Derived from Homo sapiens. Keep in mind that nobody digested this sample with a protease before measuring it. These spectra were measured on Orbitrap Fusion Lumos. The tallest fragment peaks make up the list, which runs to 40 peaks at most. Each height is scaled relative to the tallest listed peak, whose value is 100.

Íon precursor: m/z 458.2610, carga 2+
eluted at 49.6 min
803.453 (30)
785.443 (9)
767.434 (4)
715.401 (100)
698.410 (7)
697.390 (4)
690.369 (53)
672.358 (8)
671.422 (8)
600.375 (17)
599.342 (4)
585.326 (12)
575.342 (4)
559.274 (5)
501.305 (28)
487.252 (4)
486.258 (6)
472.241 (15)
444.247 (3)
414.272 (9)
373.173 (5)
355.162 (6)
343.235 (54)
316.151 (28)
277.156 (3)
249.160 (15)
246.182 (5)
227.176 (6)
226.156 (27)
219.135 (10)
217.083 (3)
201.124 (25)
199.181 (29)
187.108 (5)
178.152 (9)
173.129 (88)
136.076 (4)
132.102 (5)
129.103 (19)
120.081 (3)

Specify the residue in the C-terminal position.
The residue is valine (V).

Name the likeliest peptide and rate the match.
  SLDVSAPKV (prob. 0.99)

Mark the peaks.
715.401	y7
173.129	a2
343.235	y3
316.151	b3
501.305	y5
226.156	int PK
201.124	b2
600.375	y6
414.272	y4
373.173	int DVSA
246.182	y2
187.108	int VS
697.390	y7-H2O
Likely co-fragmented peptide: IIDKEVSL (2+), giving y1 132.102, y2 219.135, b2 227.176, y5 575.342, b5 599.342, y6 690.369, b6 698.410, b7 785.443, y7 803.453